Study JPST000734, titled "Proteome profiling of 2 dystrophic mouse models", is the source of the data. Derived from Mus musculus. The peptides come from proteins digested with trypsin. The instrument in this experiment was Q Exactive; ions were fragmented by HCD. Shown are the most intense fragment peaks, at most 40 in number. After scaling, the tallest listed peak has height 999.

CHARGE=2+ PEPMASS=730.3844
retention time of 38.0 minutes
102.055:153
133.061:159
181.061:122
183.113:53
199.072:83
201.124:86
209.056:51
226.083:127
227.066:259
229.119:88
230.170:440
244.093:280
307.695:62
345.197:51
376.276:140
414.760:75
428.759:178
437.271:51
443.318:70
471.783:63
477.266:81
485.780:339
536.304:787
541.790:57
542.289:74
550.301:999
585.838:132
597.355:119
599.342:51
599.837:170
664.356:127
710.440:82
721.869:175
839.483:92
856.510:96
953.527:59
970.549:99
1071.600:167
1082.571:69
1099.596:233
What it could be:
1) (tmt)-VRELENEVEN (confidence 99%)
Mods: a TMT 6/10/11-plex tag on the N-terminus
Formula: C58[13C]4H103N16[15N]O23
Theoretical neutral mass: 1458.7517 Da
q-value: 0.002
Protein match: Myosin-4 (Myh4, Q5SX39)
Residues: 1823-1832
Organism: Mus musculus
Measured neutral mass: 1458.754 Da
Termini: one end was not made by the enzyme
Residues whose order the peaks leave open: V1-E5
Annotated peaks:
imm(E)	102.055
y1	133.061
int EV-CO	201.124
int EV	229.119
tag ion	230.170
y2-H2O	244.093
b5++	428.759
b6-NH3++	477.266
b6++	485.780
b7-NH3++	541.790
b7-NH3++ isotope	542.289
b7++	550.301
b3-NH3	597.355
b8++	599.837
b9++	664.356
b4-NH3	710.440
parent-NH3++	721.869
b5-NH3	839.483
b5	856.510
b6-NH3	953.527
b6	970.549
a7	1071.600
b7-NH3	1082.571
b7	1099.596